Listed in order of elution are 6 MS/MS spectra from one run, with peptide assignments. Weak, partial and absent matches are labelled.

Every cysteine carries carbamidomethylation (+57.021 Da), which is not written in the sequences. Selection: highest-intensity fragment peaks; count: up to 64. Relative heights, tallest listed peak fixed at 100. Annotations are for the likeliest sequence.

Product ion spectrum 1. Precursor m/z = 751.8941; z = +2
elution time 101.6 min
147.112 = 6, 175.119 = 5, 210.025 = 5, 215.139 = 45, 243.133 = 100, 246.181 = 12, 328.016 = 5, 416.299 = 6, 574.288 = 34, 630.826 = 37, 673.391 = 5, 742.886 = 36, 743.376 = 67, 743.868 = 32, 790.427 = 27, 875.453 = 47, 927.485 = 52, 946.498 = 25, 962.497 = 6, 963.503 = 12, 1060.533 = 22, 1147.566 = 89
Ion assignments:
243.133,b2
1147.566,y11
743.376,precursor-NH3²⁺
875.453,y8
215.139,a2
630.826,y12²⁺
742.886,precursor-H2O²⁺
574.288,y11²⁺
946.498,y9
1060.533,y10
416.299,y3
175.119,y1
673.391,y6
Leading candidate: ELISNASDAADKLR - firm, 99%
Mods: none; Backbone bonds with an ion: 8 of 13; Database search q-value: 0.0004; Source protein: Chaperone protein HtpG (htpG, Q88FB9); Position in protein: 37-50; Order taken from the database: E1-L2, S7-D8, A9-D11, K12-L13

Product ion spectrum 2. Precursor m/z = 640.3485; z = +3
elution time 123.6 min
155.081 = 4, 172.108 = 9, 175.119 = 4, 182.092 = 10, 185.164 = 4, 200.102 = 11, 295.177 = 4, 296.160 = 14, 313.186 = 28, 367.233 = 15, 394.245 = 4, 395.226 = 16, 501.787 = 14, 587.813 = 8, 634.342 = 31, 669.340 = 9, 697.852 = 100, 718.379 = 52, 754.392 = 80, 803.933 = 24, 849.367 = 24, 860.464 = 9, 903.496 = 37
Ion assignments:
697.852,y14²⁺
754.392,y15²⁺
718.379,y7
903.496,y9
634.342,precursor-H2O³⁺
313.186,b3
803.933,y16²⁺
395.226,b4-NH3
296.160,b3-NH3
501.787,y10²⁺
200.102,b2
182.092,b2-H2O
172.108,a2
669.340,y13²⁺
860.464,y17²⁺
587.813,y12²⁺
394.245,b4-H2O
295.177,b3-H2O
175.119,y1
Leading candidate: QALVIGYGDVGKGSAQSLR - firm, 99%
Mods: none; Backbone bonds with an ion: 10 of 18; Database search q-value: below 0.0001; Source protein: Adenosylhomocysteinase (ahcY, A5WA09); Position in protein: 223-241; Order taken from the database: Q1-A2, G8-D9, G11-K12, G13-L18

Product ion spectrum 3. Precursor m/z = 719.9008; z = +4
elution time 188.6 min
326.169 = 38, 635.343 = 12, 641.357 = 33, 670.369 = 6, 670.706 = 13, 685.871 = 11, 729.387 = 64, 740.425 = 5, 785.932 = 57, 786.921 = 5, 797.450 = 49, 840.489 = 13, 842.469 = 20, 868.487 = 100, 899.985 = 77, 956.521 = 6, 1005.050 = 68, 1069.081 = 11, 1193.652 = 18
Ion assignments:
868.487,b8
899.985,y16²⁺
1005.050,y18²⁺
729.387,y13²⁺
785.932,y14²⁺
797.450,b7
326.169,internal-PID
641.357,b5
842.469,y15²⁺
1193.652,b11
840.489,a8
635.343,y11²⁺
685.871,y12²⁺
1069.081,y20²⁺
956.521,y17²⁺
670.369,y18³⁺
740.425,b6
Leading candidate: RIEELVGAPIDIISTGPDRNETIVLR - fair, 80%; or something unlisted - speculative, 20%

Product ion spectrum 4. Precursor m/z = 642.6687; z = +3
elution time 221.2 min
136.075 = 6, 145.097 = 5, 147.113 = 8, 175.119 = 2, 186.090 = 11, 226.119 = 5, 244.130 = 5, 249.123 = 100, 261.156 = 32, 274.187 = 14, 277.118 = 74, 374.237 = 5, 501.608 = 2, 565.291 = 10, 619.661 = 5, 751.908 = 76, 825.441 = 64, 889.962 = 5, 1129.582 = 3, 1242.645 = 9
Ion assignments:
249.123,a2
751.908,y13²⁺
277.118,b2
825.441,y14²⁺
261.156,y2
147.113,y1
889.962,y15²⁺
226.119,internal-PGA
374.237,y3
244.130,y2-NH3
501.608,y13³⁺
Leading candidate: FEFPERPGALFNFLNK - good, 90%
Mods: none; Backbone bonds with an ion: 6 of 15; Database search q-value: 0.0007; Source protein: L-threonine dehydratase (ilvA-II, Q88CN1); Position in protein: 428-443; Order taken from the database: P4-F13

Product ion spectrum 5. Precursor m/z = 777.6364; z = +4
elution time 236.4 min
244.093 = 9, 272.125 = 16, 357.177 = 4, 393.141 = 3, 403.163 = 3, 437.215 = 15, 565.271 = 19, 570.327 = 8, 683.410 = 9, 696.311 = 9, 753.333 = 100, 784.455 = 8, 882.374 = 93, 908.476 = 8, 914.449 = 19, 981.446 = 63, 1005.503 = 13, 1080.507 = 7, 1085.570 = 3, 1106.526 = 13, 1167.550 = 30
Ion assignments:
753.333,y6
882.374,y7
981.446,y8
1167.550,y10
565.271,y4
914.449,b18²⁺
437.215,y3
1005.503,b20-H2O²⁺
696.311,y5
244.093,internal-EN
683.410,b7
570.327,b6
784.455,b8
1080.507,y9
357.177,internal-LEN
Leading candidate: VGKEGVITVEEGSGLENELSVVEGMQFDR - good, 90%
Mods: none; Backbone bonds with an ion: 12 of 28; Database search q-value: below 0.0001; Source protein: Chaperonin GroEL (groEL, Q88N55); Position in protein: 169-197; Order taken from the database: V1-V6, V9-E18, F27-R29

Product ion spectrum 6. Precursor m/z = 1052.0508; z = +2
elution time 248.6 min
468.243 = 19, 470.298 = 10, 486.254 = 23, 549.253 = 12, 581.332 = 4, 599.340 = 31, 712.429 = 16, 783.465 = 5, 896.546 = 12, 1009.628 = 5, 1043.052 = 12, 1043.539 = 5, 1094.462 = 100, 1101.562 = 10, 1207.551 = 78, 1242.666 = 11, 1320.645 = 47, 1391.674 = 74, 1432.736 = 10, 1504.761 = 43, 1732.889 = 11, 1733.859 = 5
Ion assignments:
1094.462,y10
1207.551,y11
1391.674,y13
1320.645,y12
1504.761,y14
599.340,b5
486.254,b4
468.243,b4-H2O
712.429,b6
896.546,b8
1043.052,precursor-H2O²⁺
549.253,y5
1732.889,y16
470.298,internal-LKDI
783.465,b7
1009.628,b9
1043.539,precursor-NH3²⁺
581.332,b5-H2O
Leading candidate: ELKDIIAILGMDELSEADK - good, 90%
Mods: none; Backbone bonds with an ion: 8 of 18; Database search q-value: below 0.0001; Source protein: ATP synthase subunit beta (atpD, Q88BX4); Position in protein: 368-386; Order taken from the database: E1-K3, G10-L14, S15-K19

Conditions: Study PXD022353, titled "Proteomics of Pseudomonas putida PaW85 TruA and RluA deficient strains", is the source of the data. The sample was prepared from Pseudomonas putida KT2440. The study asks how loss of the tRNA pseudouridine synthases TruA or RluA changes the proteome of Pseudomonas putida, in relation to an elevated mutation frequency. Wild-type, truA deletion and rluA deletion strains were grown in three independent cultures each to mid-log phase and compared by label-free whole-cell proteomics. The sample: strain: PaW85 (KT2440 isogenic); material: whole cells; genotype: rluA deletion; medium: M9 glucose + casamino acids; time: mid-log phase. Protease for the digest: trypsin. Analysis was carried out on LTQ Orbitrap XL.